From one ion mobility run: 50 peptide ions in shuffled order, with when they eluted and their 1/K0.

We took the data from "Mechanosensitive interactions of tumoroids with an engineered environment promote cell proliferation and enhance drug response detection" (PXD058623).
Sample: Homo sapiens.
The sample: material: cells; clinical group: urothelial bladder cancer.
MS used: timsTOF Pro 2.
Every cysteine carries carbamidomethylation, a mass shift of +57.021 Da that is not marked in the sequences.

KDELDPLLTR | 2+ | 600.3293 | 21.2 min | 0.878
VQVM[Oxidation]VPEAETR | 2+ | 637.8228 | 15.0 min | 0.897
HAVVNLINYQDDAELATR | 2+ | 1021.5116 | 26.3 min | 1.174
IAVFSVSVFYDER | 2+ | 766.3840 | 37.6 min | 0.988
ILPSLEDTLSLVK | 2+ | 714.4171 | 38.7 min | 0.973
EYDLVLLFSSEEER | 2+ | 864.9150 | 40.6 min | 1.053
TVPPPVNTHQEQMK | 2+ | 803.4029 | 7.7 min | 0.984
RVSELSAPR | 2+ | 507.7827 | 6.5 min | 0.803
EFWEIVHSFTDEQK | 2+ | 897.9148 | 35.8 min | 1.106
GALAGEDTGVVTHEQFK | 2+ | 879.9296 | 16.4 min | 1.089
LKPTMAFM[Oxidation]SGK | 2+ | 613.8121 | 12.5 min | 0.883
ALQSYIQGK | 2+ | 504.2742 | 14.4 min | 0.808
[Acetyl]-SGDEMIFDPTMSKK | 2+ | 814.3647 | 28.7 min | 1.053
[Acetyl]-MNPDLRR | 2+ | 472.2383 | 11.4 min | 0.782
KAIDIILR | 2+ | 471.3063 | 20.8 min | 0.796
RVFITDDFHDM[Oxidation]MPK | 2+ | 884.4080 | 21.6 min | 1.083
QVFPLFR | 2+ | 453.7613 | 32.5 min | 0.793
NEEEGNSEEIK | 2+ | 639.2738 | 4.9 min | 0.880
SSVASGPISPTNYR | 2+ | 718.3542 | 15.8 min | 0.948
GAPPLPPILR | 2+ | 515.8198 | 31.2 min | 0.807
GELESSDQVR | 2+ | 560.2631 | 6.7 min | 0.850
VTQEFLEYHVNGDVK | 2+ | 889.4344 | 21.6 min | 1.082
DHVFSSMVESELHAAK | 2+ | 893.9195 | 25.4 min | 1.140
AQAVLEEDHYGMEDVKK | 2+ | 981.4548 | 13.8 min | 1.141
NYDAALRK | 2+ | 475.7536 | 6.0 min | 0.794
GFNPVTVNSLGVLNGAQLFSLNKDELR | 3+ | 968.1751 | 40.5 min | 1.157
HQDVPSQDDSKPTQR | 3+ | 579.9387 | 4.0 min | 0.823
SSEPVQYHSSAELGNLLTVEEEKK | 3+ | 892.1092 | 25.2 min | 1.068
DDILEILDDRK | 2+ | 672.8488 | 33.4 min | 0.951
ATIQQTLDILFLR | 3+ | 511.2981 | 41.8 min | 0.801
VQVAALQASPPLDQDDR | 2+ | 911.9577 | 23.7 min | 1.068
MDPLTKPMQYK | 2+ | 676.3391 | 16.0 min | 0.939
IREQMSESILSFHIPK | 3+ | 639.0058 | 29.7 min | 0.906
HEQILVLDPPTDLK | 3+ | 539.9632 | 28.1 min | 0.845
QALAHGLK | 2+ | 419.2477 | 5.4 min | 0.759
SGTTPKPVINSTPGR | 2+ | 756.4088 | 7.8 min | 0.974
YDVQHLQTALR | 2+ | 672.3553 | 19.6 min | 0.948
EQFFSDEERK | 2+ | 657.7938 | 10.8 min | 0.906
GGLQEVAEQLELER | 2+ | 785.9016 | 33.7 min | 0.989
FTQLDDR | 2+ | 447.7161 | 14.0 min | 0.757
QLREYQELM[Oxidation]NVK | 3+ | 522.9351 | 14.8 min | 0.793
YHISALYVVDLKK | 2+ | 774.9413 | 24.9 min | 1.041
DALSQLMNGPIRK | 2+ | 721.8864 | 28.9 min | 0.982
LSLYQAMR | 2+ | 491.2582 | 23.6 min | 0.810
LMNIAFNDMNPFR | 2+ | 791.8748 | 38.3 min | 1.004
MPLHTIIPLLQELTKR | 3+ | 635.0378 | 39.1 min | 0.881
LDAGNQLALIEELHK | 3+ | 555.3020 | 31.2 min | 0.814
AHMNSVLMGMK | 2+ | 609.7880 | 17.8 min | 0.907
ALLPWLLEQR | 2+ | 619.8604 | 40.0 min | 0.891
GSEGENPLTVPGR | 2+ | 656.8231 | 16.2 min | 0.915